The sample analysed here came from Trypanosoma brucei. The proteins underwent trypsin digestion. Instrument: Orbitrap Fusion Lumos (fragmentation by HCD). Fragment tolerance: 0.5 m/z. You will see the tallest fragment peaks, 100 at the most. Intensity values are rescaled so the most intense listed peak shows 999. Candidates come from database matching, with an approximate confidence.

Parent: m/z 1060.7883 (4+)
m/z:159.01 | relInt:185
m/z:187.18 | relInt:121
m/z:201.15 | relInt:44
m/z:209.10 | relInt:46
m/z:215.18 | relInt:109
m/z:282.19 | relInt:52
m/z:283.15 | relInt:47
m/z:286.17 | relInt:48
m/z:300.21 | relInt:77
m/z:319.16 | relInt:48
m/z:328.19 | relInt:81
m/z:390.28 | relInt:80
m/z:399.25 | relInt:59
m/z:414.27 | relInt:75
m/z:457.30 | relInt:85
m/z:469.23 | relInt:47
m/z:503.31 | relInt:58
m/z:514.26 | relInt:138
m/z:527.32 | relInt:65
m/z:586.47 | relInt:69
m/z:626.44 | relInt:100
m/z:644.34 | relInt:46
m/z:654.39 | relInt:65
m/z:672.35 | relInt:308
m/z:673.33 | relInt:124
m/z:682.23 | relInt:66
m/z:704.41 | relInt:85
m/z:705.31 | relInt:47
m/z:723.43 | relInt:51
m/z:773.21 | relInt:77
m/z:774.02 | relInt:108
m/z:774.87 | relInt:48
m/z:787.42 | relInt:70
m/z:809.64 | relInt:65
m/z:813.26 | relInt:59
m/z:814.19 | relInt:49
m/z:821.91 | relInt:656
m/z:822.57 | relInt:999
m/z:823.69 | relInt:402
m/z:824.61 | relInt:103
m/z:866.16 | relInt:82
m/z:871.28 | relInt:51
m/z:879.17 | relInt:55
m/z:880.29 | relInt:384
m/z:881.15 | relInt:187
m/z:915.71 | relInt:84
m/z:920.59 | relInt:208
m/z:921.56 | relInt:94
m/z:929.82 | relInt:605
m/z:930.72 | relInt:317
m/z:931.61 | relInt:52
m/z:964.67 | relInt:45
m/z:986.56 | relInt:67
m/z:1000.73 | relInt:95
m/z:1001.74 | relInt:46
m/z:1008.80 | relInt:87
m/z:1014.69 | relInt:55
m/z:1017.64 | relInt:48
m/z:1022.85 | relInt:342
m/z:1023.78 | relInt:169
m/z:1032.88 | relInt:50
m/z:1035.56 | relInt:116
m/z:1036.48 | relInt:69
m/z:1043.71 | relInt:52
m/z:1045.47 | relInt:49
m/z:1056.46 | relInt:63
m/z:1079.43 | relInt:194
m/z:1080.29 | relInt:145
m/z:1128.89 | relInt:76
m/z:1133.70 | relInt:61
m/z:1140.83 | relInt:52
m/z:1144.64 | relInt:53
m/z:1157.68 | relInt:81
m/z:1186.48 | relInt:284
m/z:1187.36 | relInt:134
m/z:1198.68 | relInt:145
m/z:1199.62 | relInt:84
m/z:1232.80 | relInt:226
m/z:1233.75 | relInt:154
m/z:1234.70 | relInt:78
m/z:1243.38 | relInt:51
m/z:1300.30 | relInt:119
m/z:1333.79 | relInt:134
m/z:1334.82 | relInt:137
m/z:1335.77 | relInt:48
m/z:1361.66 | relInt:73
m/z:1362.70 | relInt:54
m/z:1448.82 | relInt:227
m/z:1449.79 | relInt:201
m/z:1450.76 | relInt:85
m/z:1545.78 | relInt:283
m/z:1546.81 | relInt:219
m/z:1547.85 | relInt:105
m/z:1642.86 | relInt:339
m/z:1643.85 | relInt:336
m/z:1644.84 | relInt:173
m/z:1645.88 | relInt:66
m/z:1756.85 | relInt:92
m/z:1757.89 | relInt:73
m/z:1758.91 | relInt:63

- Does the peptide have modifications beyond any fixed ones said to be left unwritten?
  Modified: yes (carbamidomethylation on C13).

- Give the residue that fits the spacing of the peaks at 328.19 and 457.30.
  The spacing of 129.11 matches glutamate (E), whose residue mass is 129.04.

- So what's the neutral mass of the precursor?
  First m/z − 1.00728, then × 4: 4239.124 Da.

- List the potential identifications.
  TLLEEKPQGHVPC[Carbamidomethyl]GVIVWLVDINPPSYYDSESNIAGSR
P(correct): 0.99

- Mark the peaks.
  319.16 is y3 | 390.28 is y4 | 503.31 is y5 | 704.41 is y7 | 920.59 is y9 | 1035.56 is y10 | 1198.68 is y11 | 1361.66 is y12 | 1448.82 is y13 | 1545.78 is y14 | 1642.86 is y15 | 821.91 is y15++ | 1756.85 is y16 | 879.17 is y16++ | 215.18 is b2 | 328.19 is b3 | 457.30 is b4 | 586.47 is b5 | 1133.70 is b10 | 1232.80 is b11 | 774.02 is b14++ | 880.29 is b16++ | 929.82 is b17++ | 1022.85 is b18++ | 1079.43 is b19++ | 1128.89 is b20++ | 1186.48 is b21++ | 1017.64 is y10-H2O | 187.18 is a2 | 705.31 is y7 iso1 | 921.56 is y9 iso1 | 1036.48 is y10 iso1 | 1199.62 is y11 iso1 | 1233.75 is b11 iso1 | 1362.70 is y12 iso1 | 1449.79 is y13 iso1 | 1643.85 is y15 iso1 | 1757.89 is y16 iso1

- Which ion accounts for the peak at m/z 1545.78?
  m/z: 1545.78 | Ion: y14 | Description: the last 14 residues (PSYYDSESNIAGSR), charge 1+

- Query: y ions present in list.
  y3, y4, y5, y7, y9, y10, y11, y12, y13, y14, y15 and y16.

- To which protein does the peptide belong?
  Acetyl-CoA carboxylase, putative (Tb08.10K10.720, Q57YR7), residues 1486 to 1523.

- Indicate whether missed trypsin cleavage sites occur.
  Zero missed sites.